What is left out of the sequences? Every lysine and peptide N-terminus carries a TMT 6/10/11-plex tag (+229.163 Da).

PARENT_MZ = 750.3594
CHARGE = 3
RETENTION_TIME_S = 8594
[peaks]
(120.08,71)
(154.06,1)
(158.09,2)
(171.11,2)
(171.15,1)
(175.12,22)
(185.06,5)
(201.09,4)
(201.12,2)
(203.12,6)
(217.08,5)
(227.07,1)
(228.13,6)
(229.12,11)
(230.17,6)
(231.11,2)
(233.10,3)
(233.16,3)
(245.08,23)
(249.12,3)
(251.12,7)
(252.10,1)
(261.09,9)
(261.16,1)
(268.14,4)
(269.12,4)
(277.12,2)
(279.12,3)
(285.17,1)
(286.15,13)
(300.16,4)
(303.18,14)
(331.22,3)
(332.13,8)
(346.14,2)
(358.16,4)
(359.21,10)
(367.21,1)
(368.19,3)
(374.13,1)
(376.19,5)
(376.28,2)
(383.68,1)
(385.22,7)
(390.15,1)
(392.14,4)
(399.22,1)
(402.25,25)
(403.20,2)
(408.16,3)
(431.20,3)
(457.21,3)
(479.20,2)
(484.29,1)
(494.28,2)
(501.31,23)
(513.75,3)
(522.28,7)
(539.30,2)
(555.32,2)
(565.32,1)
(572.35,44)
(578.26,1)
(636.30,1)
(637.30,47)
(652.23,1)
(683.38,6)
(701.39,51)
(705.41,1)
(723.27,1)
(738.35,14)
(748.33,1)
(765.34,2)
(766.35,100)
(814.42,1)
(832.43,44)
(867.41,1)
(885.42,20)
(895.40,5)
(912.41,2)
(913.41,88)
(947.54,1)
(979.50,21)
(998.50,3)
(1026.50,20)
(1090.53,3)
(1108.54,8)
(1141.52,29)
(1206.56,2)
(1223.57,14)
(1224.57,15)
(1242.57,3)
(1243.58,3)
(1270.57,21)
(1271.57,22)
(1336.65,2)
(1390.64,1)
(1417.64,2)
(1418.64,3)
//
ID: EYDEFIDEFMEAVVQR, probability 99%
Modified residues: only the fixed ones | Elemental formula: C98[13C]4H150N21[15N]O33S | Calculated monoisotopic mass: 2248.0561 Da | Precursor error: +0.1 ppm | Share of listed intensity explained: 94% | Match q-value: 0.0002 | Source protein: Malic enzyme (Men-b, E1JIZ4) | Taxon: Drosophila melanogaster | Precursor neutral mass: 2248.056 Da | Order taken from the database: none
Labelled peaks:
766.35 → b4
913.41 → b5
120.08 → imm F
701.39 → y6
637.30 → b3
572.35 → y5
832.43 → y7
1141.52 → b7
402.25 → y3
501.31 → y4
245.08 → internal DE
175.12 → y1
1271.57 → b8 iso1
1270.57 → b8
979.50 → y8
885.42 → a5
1026.50 → b6
1224.57 → y10 iso1
1223.57 → y10
303.18 → y2
738.35 → a4
286.15 → y2-NH3
229.12 → internal ID
359.21 → b1
261.09 → internal ME
332.13 → internal MEA
1108.54 → y9
522.28 → b2
385.22 → y3-NH3
251.12 → internal FM-CO
230.17 → whole tag
228.13 → internal VQ
683.38 → y6-H2O
376.19 → internal FID
895.40 → b5-H2O
217.08 → internal DE-CO
300.16 → internal EAV
392.14 → internal DEF
358.16 → internal IDE
201.09 → internal EA
233.16 → internal FI-CO
279.12 → internal FM
431.20 → internal MEAV
1418.64 → b9 iso1
331.22 → a1
1090.53 → y9-H2O
408.16 → internal EFM
249.12 → internal EF-CO
998.50 → a6
1243.58 → a8 iso1
1242.57 → a8
233.10 → internal ME-CO
277.12 → internal EF
479.20 → internal FMEA
158.09 → y1-NH3
1417.64 → b9
201.12 → internal ID-CO
494.28 → a2
171.11 → internal AV
555.32 → y5-NH3
1336.65 → y11
261.16 → internal FI
814.42 → y7-H2O
484.29 → y4-NH3
374.13 → internal DEF-H2O
390.15 → internal EFM-H2O
748.33 → b4-H2O
399.22 → internal EAVV
285.17 → y2-H2O
227.07 → internal DE-H2O

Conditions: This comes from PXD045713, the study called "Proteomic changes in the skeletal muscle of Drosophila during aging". The sample was obtained from Drosophila melanogaster. Experimental condition: run type: fraction series; strain: w1118; material: thorax (skeletal muscle), male; mixed conditions: age 1 week and 8 weeks; fraction: 12. Enzyme: trypsin. How were the spectra acquired? On Orbitrap Fusion, using HCD.